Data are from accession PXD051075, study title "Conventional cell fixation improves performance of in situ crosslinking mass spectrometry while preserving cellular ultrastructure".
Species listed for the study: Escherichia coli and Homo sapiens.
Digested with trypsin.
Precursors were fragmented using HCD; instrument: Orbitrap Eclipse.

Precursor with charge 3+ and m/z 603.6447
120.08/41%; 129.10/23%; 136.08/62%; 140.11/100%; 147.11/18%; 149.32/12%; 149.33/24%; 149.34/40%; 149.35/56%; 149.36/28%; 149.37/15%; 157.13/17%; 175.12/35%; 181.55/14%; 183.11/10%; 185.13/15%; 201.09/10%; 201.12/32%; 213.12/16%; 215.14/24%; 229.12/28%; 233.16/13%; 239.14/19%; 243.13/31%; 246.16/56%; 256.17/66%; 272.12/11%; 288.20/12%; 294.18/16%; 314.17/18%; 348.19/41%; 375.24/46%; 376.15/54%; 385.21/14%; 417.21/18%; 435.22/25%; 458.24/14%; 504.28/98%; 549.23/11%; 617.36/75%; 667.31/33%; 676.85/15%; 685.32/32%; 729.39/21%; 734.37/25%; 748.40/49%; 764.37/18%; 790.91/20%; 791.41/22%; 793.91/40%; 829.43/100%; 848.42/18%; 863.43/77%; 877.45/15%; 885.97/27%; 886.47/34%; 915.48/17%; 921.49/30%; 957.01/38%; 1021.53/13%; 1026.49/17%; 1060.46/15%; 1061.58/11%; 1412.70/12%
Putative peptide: IDIDYQK(prop)LHDAFFK (prob. 75%); or other (prob. 25%)
Fragment matches: [(147.11, "y1"), (294.18, "y2"), (764.37, "y6"), (877.45, "y7"), (1061.58, "y8"), (676.85, "y10++"), (734.37, "y11++"), (790.91, "y12++"), (848.42, "y13++"), (229.12, "b2"), (129.10, "y1-H2O"), (201.12, "a2"), (120.08, "F immonium"), (136.08, "Y immonium"), (791.41, "y12++ M+1")]